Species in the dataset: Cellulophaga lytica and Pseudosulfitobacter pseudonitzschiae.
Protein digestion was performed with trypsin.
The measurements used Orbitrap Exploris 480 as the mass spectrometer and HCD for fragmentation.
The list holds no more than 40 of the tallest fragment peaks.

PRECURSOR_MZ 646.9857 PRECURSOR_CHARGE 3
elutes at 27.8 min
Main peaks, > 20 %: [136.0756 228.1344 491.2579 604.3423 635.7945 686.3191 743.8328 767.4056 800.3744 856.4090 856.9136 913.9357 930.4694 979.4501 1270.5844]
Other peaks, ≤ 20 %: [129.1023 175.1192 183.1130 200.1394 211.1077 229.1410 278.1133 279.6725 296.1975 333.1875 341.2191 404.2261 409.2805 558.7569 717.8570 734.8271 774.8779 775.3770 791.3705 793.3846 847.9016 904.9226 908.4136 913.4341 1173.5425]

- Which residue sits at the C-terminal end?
  R, arginine.

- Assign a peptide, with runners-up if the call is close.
  LNYNFDNKYYISASAR [0.99]

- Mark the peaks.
  175.1192 y(1)
333.1875 y(3)
404.2261 y(4)
491.2579 y(5)
604.3423 y(6)
767.4056 y(7)
930.4694 y(8)
717.8570 y(12)++
774.8779 y(13)++
856.4090 y(14)++
913.4341 y(15)++
228.1344 b(2)
847.9016 y(14)-NH3++
904.9226 y(15)-NH3++
211.1077 b(2)-NH3
200.1394 a(2)
278.1133 internal-NY
136.0756 imm. Y
775.3770 y(13)++ isotope
856.9136 y(14)++ isotope
913.9357 y(15)++ isotope

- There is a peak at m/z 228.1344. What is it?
  The identity of the m/z 228.1344 peak is b(2): the first 2 residues (LN), charge 1+.

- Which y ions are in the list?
  y1, y3, y4, y5, y6, y7, y8, y12, y13, y14 and y15.

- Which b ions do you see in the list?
  b2.